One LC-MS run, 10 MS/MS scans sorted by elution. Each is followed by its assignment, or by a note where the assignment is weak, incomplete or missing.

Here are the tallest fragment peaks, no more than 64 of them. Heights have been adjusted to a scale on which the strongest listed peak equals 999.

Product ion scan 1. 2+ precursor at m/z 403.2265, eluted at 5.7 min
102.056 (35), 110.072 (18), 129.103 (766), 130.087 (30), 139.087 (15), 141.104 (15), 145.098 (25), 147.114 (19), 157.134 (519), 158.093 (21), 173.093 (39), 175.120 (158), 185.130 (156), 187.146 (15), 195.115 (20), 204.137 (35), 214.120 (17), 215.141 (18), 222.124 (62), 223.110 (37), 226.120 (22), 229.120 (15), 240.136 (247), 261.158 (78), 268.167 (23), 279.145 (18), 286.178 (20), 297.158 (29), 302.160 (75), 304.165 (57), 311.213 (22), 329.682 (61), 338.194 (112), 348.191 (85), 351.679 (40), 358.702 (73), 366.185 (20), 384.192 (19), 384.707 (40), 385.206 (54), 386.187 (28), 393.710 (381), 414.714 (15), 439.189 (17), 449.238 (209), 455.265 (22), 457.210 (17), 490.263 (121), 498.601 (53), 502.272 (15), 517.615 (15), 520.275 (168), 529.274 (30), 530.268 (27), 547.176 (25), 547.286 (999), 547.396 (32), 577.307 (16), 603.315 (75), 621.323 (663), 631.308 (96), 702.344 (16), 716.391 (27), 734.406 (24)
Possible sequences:
- ALTATSGGK, near certain, 99%
Share of listed intensity explained: 49%
Backbone bonds with an ion: 8 of 8
Order not fixed by the main ion series: none
Identified fragments: 129.10 y1-H2O, 130.09 y1-NH3, 147.11 y1, 157.13 a2, 185.13 b2, 204.14 y2, 261.16 y3, 268.17 b3-H2O, 286.18 b3, 302.16 y7-H2O^2, 348.19 y4, 358.70 y8-H2O^2, 449.24 y5, 520.28 y6, 603.32 y7-H2O, 621.32 y7, 716.39 y8-H2O, 734.41 y8

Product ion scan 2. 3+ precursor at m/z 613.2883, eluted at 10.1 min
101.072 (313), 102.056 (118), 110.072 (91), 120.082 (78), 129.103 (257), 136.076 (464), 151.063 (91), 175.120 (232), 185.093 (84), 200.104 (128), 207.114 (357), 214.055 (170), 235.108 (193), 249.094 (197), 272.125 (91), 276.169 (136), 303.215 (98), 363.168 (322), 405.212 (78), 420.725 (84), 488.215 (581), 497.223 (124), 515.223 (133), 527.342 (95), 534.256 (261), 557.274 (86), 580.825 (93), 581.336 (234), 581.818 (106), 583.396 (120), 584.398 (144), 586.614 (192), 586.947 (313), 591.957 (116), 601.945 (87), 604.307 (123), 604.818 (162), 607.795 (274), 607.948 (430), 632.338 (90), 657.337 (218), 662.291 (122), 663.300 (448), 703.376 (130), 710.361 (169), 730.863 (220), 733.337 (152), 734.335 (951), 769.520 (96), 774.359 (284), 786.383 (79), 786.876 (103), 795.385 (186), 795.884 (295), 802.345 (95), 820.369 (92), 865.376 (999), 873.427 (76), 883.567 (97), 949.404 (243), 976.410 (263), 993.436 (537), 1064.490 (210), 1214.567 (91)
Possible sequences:
- TM(+15.99)EFVTSGEHADVDRK, very likely, 90%
Share of listed intensity explained: 19%
Backbone bonds with an ion: 8 of 15
Order not fixed by the main ion series: T1-M2, F4-V5, S7-E9, D12-D14, R15-K16
Identified fragments: 102.06 imm E, 110.07 imm H, 120.08 imm F, 129.10 y1-H2O, 185.09 b2-CH4SO, 249.09 b2, 303.22 y2, 420.73 y7^2, 557.27 y10^2, 591.96 precursor-CH4SO^3, 607.80 y11^2, 632.34 y5, 703.38 y6, 730.86 y13^2, 786.38 y14-H2O^2, 786.88 y14-NH3^2, 795.39 y14^2, 795.88 y14^2 M+1
Probably mixed in: YAQMAEEETR, charge 2, m/z 614.27; its peaks: 175.12 y1, 235.11 b2, 276.17 y2, 363.17 b3, 405.21 y3, 534.26 y4, 663.30 y5, 734.34 y6, 865.38 y7, 993.44 y8

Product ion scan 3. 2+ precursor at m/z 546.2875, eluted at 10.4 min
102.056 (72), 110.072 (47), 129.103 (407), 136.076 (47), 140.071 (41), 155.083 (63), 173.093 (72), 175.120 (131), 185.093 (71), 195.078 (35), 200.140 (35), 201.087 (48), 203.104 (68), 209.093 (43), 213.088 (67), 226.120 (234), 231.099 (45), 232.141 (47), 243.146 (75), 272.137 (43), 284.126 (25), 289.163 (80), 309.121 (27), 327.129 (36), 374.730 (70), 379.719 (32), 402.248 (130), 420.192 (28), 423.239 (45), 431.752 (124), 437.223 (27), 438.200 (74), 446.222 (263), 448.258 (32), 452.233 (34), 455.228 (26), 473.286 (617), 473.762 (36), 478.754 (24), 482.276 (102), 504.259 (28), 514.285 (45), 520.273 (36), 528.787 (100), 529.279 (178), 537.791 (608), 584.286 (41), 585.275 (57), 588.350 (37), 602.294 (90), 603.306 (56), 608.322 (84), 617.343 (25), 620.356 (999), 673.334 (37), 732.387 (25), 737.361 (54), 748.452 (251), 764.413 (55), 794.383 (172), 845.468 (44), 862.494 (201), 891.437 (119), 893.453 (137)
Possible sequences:
- M(+15.99)GADIKIDGR, very likely, 90%
Share of listed intensity explained: 4%
Backbone bonds with an ion: 3 of 9
Order not fixed by the main ion series: M1-I5, K6-D8
Identified fragments: 175.12 y1, 232.14 y2, 327.13 b4-CH4SO, 588.35 y5

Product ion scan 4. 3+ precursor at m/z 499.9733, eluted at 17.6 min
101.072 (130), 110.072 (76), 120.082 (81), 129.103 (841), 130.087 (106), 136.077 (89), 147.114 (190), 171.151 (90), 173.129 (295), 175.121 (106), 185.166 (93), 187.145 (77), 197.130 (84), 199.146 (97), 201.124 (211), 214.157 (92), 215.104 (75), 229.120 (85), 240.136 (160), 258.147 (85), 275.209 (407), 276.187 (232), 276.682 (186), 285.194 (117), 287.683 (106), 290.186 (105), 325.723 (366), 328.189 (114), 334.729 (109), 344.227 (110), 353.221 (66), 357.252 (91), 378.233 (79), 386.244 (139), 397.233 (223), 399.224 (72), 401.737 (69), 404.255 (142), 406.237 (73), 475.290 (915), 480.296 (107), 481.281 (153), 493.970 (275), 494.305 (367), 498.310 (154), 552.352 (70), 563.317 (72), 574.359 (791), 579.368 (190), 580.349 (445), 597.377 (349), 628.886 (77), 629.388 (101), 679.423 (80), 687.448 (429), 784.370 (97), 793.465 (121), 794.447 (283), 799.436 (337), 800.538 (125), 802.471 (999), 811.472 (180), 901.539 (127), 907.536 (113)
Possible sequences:
- QLKQVVDLVAEKK, near certain, 99%
Share of listed intensity explained: 78%
Backbone bonds with an ion: 10 of 12
Order not fixed by the main ion series: Q1-L2, K3-Q4
Identified fragments: 101.07 a1, 129.10 y1-H2O, 130.09 y1-NH3, 147.11 y1, 171.15 internal VV-CO, 199.15 internal VV, 201.12 internal DL-CO, 214.16 a2, 215.10 internal VD, 229.12 internal DL, 240.14 internal EK-H2O, 258.15 internal EK, 275.21 y2, 287.68 y5^2, 290.19 b5-H2O^2, 328.19 internal VDL, 344.23 y6^2, 353.22 b3-NH3, 386.24 y3-H2O, 397.23 b7-H2O^2, 399.22 internal DLVA, 401.74 y7^2, 404.26 y3, 406.24 b7^2, 475.29 y4, 480.30 b4-H2O, 481.28 b4-NH3, 493.97 precursor-H2O^3, 494.31 precursor-NH3^3, 498.31 b4, 574.36 y5, 579.37 b5-H2O, 580.35 b5-NH3, 597.38 b5, 628.89 y11^2, 629.39 y11^2 M+1, 679.42 b6-NH3, 687.45 y6, 793.47 b7-H2O, 794.45 b7-NH3, 802.47 y7, 811.47 b7, 901.54 y8, 907.54 b8-NH3

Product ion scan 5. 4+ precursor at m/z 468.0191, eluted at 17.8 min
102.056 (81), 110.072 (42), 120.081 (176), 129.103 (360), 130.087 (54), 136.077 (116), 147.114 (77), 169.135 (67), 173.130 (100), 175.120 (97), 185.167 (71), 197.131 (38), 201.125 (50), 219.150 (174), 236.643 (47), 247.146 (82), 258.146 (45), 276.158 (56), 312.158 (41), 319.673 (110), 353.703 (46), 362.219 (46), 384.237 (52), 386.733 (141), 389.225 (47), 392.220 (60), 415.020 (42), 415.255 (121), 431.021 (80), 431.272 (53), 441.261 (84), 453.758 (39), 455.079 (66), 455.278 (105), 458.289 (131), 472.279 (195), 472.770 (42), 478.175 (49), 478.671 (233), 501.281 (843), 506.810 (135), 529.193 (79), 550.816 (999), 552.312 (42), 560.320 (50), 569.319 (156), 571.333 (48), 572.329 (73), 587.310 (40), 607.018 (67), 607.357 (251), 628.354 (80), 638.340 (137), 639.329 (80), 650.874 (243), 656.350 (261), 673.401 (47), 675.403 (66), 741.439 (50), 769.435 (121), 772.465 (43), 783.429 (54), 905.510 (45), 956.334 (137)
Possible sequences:
- RLNGQSLVGDRLSGAVAR, near certain, 99%
Share of listed intensity explained: 53%
Backbone bonds with an ion: 11 of 17
Order not fixed by the main ion series: R1-N3, S13-A17
Identified fragments: 173.13 internal SL-CO, 175.12 y1, 201.13 internal SL, 258.15 internal LSG, 276.16 b5-H2O^2, 319.67 b6-H2O^2, 384.24 b3, 415.26 y8^2, 441.26 b4, 472.77 y9^2, 501.28 y10^2, 550.82 y11^2, 560.32 y6, 569.32 b5, 607.36 y12^2, 628.35 a6, 638.34 b6-H2O, 639.33 b6-NH3, 650.87 y13^2, 656.35 b6, 673.40 y7, 741.44 a7, 769.44 b7

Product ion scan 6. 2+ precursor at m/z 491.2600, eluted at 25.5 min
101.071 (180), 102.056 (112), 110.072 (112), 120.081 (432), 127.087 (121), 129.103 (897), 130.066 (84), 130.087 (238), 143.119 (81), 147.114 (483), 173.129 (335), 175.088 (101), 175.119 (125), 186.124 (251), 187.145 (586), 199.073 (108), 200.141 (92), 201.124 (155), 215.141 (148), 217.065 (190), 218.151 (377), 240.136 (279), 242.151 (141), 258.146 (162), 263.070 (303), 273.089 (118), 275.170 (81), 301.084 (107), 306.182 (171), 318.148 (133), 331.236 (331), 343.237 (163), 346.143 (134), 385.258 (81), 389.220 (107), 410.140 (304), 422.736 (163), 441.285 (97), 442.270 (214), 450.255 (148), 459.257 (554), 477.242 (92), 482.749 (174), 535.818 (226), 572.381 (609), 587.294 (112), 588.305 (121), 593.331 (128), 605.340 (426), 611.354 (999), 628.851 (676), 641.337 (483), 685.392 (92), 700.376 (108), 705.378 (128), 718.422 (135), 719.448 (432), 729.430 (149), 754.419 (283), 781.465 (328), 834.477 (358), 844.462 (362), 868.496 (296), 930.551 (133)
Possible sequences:
- M(+15.99)DFLQLAK, near certain, 99%
Share of listed intensity explained: 42%
Backbone bonds with an ion: 6 of 7
Order not fixed by the main ion series: L4-Q5
Identified fragments: 101.07 imm Q, 120.08 imm F, 129.10 y1-H2O, 130.09 y1-NH3, 147.11 y1, 199.07 b2-CH4SO, 200.14 y2-H2O, 201.12 y2-NH3, 218.15 y2, 263.07 b2, 331.24 y3, 346.14 b3-CH4SO, 389.22 internal FLQ, 410.14 b3, 441.29 y4-H2O, 442.27 y4-NH3, 459.26 precursor-CH4SO^2, 482.75 precursor-NH3^2, 572.38 y5, 719.45 y6, 834.48 y7

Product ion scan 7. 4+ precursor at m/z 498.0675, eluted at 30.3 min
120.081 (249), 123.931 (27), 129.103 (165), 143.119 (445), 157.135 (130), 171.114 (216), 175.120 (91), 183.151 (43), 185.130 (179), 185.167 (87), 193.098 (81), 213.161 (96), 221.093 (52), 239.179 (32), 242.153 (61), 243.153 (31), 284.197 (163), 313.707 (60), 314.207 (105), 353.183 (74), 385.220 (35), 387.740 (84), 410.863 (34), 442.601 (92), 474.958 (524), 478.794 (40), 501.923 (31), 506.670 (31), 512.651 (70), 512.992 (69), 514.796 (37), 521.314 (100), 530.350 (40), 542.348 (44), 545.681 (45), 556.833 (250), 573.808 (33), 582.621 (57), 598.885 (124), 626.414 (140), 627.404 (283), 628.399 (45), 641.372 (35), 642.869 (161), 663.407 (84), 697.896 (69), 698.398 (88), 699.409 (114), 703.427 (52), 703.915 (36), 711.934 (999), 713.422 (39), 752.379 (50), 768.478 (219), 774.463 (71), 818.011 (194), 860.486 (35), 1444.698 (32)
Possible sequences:
- AVALVLPELKGRLNGLAVR, near certain, 99%
Share of listed intensity explained: 56%
Backbone bonds with an ion: 9 of 18
Order not fixed by the main ion series: A1-V2, K10-V18
Identified fragments: 143.12 a2, 157.14 internal AL-CO, 171.11 b2, 175.12 y1, 185.13 internal AL, 185.17 internal LV-CO, 213.16 internal LV, 242.15 b3, 284.20 internal VAL, 474.96 y13^3, 512.65 y14^3, 542.35 y10^2, 545.68 y15^3, 598.89 y11^2, 663.41 y12^2, 703.43 y13-NH3^2, 711.93 y13^2, 768.48 y14^2, 818.01 y15^2

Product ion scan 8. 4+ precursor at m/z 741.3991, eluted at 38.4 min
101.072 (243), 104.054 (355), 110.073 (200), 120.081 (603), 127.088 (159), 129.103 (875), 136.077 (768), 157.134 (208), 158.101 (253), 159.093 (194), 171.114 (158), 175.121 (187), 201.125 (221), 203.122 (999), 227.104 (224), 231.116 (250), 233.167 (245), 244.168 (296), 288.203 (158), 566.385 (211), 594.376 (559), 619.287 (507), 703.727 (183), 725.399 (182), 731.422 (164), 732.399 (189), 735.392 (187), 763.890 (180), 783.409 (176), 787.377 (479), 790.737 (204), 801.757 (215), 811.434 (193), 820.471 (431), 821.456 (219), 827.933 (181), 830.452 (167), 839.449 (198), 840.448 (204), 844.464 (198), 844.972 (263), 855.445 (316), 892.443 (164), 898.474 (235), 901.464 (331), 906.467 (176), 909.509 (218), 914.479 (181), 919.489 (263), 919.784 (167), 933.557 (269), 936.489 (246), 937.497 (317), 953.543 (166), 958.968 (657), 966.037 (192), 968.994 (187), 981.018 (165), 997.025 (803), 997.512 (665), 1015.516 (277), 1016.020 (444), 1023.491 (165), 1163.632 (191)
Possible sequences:
- RGPIGIPELIDFEDESLETYGKSKLR, very likely, 90%
Share of listed intensity explained: 36%
Backbone bonds with an ion: 8 of 25
Order not fixed by the main ion series: R1-I6, P7-E8, E13-K24
Identified fragments: 120.08 imm F, 136.08 imm Y, 175.12 y1, 288.20 y2, 566.39 a6, 594.38 b6, 820.47 b8, 827.93 y14^2, 892.44 y15-H2O^2, 901.46 y15^2, 933.56 b9, 958.97 y16^2, 997.03 b18-H2O^2, 997.51 b18-NH3^2, 1015.52 y17^2, 1016.02 y17^2 M+1

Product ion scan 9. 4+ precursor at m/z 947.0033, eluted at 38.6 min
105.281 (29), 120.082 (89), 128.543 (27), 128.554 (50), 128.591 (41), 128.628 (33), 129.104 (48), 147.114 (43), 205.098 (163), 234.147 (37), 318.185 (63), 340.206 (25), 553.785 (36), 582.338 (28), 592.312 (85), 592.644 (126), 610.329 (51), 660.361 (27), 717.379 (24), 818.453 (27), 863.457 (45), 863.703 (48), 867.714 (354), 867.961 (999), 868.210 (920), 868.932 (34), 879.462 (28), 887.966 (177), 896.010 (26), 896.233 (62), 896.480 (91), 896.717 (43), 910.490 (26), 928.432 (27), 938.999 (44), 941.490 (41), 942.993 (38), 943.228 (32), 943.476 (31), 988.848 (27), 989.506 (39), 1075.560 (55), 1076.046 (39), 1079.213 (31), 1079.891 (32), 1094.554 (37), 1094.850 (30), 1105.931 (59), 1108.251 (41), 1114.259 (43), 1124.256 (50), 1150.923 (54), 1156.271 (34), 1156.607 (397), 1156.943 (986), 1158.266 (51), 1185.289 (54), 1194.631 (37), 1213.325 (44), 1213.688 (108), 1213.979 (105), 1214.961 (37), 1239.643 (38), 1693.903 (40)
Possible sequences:
- FGLPGGTLRPGSPADLVLFDPEWRERITSDSLASK, toss-up, 60%
Identified fragments: 120.08 imm F, 129.10 y1-H2O, 147.11 y1, 205.10 b2, 234.15 y2, 318.19 b3, 582.34 internal PGGTLR, 592.31 y15^3, 592.64 y15^3 M+1, 610.33 b13-H2O^2, 717.38 y18^3, 818.45 b17^2, 867.71 y32^4, 867.96 y32^4 M+1, 868.21 y32^4 M+2, 879.46 y15-NH3^2, 887.97 y15^2, 1075.56 y18^2, 1124.26 y31^3, 1156.61 y32^3, 1156.94 y32^3 M+1, 1213.33 y34^3

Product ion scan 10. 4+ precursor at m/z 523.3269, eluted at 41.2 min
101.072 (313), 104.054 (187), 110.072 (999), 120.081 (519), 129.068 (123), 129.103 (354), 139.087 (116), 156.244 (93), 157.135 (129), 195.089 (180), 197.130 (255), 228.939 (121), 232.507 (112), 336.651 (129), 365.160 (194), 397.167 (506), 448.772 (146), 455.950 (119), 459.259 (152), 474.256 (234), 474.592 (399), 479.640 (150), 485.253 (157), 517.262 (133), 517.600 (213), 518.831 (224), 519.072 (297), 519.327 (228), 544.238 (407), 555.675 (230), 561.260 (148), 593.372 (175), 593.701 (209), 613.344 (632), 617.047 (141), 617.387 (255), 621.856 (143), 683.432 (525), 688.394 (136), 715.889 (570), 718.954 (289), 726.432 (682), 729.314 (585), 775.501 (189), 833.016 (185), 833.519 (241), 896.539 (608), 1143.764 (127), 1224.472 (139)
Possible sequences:
- QLALDLAGKLRPLVVEVGAK, very likely, 90%
Share of listed intensity explained: 29%
Backbone bonds with an ion: 6 of 19
Order not fixed by the main ion series: Q1-L2, G8-K20
Identified fragments: 101.07 a1, 129.10 y1-H2O, 455.95 y13^3, 479.64 y14^3, 519.07 precursor-NH3^4, 519.33 precursor-NH3^4 M+1, 555.68 y16^3, 593.37 y17^3, 593.70 y17^3 M+1, 617.05 y18^3, 617.39 y18^3 M+1, 683.43 y13^2, 718.95 y14^2, 775.50 y15^2, 833.02 y16^2, 833.52 y16^2 M+1
Probably mixed in: HGMAFQGLLKRYF, charge 3, m/z 523.28; its peaks: 195.09 b2, 397.17 b4, 485.25 y3, 544.24 b5, 613.34 y4, 726.43 y5, 729.31 b7, 896.54 y7

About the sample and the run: This one is from Acididesulfobacillus acetoxydans. Conditions of this sample: strain: DSM 29876; material: cells; medium: anoxic basal medium with glycerol and yeast extract; time: mid-exponential phase; treatment: sulfate as electron acceptor (20 mM sulfate). The proteins had been digested by trypsin. How were the spectra acquired? On Orbitrap Exploris 480, using HCD.